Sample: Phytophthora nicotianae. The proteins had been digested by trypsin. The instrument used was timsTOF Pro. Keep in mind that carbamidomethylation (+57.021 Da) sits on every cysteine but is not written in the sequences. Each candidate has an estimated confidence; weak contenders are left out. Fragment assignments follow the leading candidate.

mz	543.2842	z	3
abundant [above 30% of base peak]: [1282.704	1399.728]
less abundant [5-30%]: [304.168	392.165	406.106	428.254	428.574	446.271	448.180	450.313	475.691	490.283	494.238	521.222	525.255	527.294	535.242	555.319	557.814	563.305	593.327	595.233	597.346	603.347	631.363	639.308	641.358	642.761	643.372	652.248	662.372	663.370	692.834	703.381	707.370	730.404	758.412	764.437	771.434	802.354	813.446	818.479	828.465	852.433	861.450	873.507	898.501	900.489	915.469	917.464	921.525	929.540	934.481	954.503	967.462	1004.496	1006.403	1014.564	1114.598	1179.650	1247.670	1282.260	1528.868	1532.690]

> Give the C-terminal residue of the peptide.
Lysine, i.e. K.

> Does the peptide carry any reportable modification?
None to report.

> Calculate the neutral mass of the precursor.
With 1.00728 as the proton mass, (m/z − 1.00728) × 3 = 1626.831 Da.

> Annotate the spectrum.
557.81 (y(10) 2+), 563.31 (y(5)), 593.33 (y(11) 2+), 707.37 (y(13) 2+), 813.45 (y(7)), 900.49 (y(8)), 1114.60 (y(10)), 1282.70 (y(12))

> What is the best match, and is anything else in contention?
* VDMPATLSIHLESSK (0.99)

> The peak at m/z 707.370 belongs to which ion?
The ion y(13) 2+ accounts for m/z 707.370: the last 13 residues (MPATLSIHLESSK), charge 2+.

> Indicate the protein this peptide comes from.
Uncharacterized protein (L917_07008, W2LCP9), residues 747 to 761 (other genes whose proteins hold it: 4).